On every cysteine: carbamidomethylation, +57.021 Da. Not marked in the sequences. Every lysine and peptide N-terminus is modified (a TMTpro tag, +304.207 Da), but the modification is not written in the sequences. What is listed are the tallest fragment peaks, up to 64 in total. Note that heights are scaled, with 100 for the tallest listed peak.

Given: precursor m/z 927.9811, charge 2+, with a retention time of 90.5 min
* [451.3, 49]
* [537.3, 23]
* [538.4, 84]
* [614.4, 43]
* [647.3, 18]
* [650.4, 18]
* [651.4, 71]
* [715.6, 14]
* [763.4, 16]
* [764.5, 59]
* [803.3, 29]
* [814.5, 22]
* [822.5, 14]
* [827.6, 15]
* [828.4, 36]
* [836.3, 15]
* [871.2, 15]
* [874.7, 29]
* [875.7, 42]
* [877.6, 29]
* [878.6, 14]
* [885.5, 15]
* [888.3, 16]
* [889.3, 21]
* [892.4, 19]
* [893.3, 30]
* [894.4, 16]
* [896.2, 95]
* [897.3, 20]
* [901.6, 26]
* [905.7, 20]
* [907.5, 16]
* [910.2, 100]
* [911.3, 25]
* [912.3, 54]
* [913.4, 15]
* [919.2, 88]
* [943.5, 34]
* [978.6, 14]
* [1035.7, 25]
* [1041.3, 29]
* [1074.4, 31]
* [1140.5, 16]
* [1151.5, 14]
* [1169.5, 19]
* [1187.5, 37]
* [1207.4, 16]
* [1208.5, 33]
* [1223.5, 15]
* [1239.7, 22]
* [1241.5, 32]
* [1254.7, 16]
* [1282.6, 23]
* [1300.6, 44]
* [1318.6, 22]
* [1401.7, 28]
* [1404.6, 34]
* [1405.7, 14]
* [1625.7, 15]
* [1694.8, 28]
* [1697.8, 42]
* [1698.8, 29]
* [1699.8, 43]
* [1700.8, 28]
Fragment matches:
m/z 451.3: y1
m/z 614.4: y2
m/z 814.5: y4
m/z 912.3: b5
m/z 913.4: b5 isotope
m/z 919.2: prec-H2O++
m/z 943.5: y5
m/z 1041.3: b6
m/z 1223.5: b8-H2O
m/z 1241.5: b8
m/z 1404.6: b9
m/z 1405.7: b9 isotope
ID: GFCQDESIYK (confidence 0.90)
Chemical formula: C70[13C]14H129N15[15N]4O25S; Precursor mass error: -0.1 ppm; Measured neutral mass: 1853.948 Da

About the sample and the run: Sample from Homo sapiens. Sample details: strain: HEK293; material: streptavidin pulldown of cell lysate; extract: biotinylated proteins (BASU proximity labelling, streptavidin enrichment); mixed conditions: ZIKV sfRNA-BoxB or control RNA motif, Zika virus or mock infection. The enzyme used for digestion was trypsin. MS instrument: Q Exactive HF | fragmentation: CID. Fragment masses are of low resolution, good to about 0.5 m/z.